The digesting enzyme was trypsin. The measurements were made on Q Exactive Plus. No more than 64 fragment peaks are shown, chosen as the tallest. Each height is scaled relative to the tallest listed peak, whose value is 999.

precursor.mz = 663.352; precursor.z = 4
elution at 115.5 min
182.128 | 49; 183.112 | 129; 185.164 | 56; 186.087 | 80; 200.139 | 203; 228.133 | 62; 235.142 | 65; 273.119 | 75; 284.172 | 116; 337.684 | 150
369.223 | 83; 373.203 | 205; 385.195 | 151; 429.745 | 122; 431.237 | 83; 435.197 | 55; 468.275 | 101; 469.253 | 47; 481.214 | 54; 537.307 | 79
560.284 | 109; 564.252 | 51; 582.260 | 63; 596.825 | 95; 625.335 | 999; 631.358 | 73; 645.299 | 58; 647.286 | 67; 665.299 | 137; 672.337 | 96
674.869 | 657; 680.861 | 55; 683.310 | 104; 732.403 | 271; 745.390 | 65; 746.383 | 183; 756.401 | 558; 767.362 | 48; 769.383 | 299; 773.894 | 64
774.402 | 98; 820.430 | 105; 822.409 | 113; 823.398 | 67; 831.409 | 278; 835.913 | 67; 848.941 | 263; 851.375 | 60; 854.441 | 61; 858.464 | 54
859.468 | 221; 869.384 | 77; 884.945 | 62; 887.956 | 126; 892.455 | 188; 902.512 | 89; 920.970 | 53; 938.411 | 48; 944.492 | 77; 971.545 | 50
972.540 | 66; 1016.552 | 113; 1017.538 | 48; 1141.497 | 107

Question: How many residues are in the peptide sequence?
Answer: It contains 24 residues.

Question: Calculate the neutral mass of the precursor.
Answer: Take the m/z, subtract 1.00728, multiply what remains by 4, and you get 2649.379 Da.

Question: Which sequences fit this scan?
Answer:
1. QVIVDHALIN(deam)GESEKNAVTSIFHK (confident)

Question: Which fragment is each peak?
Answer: 200.14 a2, 228.13 b2, 284.17 y2, 337.68 b6-H2O 2+, 373.20 b7-H2O 2+, 429.75 b8-H2O 2+, 431.24 y3, 537.31 b5-H2O, 631.36 y5, 680.86 y12 2+, 732.40 y6, 745.39 y13 2+, 746.38 b7-NH3, 773.89 y14 2+, 774.40 y14 2+ isotope, 822.41 y15-H2O 2+, 831.41 y15 2+, 859.47 b8-NH3, 887.96 y16 2+, 902.51 y8, 944.49 y17 2+, 972.54 b9-NH3, 1016.55 y9

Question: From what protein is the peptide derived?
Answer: Phenylalanine ammonia-lyase 1 (PAL1, P35510), residues 604 to 627 (shared; other genes: 1).